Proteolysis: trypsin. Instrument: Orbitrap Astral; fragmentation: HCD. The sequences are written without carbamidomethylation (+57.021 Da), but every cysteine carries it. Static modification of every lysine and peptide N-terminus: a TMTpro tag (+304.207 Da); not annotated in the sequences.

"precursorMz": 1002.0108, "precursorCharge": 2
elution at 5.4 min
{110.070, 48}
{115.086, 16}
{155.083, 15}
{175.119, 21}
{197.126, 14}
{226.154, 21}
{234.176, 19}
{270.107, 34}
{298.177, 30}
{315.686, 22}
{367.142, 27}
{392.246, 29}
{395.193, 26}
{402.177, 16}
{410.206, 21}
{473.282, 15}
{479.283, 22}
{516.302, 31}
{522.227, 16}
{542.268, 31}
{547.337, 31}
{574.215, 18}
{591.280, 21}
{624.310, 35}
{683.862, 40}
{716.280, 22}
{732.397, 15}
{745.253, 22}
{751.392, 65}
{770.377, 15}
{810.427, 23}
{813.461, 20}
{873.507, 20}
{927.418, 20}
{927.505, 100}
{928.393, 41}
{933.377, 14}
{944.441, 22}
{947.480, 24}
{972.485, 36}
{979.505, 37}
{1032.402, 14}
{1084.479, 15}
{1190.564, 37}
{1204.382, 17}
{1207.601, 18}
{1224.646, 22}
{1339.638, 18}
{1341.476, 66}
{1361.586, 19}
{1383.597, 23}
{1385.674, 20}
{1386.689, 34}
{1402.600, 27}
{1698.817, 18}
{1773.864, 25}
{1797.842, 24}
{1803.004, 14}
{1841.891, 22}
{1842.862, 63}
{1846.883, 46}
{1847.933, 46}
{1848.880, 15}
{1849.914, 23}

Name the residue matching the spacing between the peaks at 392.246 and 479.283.
gap=87.037; residue=serine (S); residue mass=87.032

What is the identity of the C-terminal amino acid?
Arginine, symbol R.

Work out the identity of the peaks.
175.119 y1 +R, 516.302 y4 +PML, 813.461 y7 +PVT, 927.505 y8 +N, 1224.646 y11 +PAE, 392.246 b1 +S, 479.283 b2 +S, 947.480 b7, 1190.564 b9 +EN, 1386.689 b11 +PV, 1207.601 y11-NH3, 1698.817 b14-NH3, 298.177 int. PVT

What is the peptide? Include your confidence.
{"SSGNEPAENPVTPMLR": 0.99}

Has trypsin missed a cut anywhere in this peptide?
The peptide contains none.

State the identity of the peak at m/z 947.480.
It is b7 at m/z 947.480: the first 7 residues (SSGNEPA), charge 1+.

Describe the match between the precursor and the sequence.
The deviation from the calculated m/z of 1002.0130 is -2.2 ppm.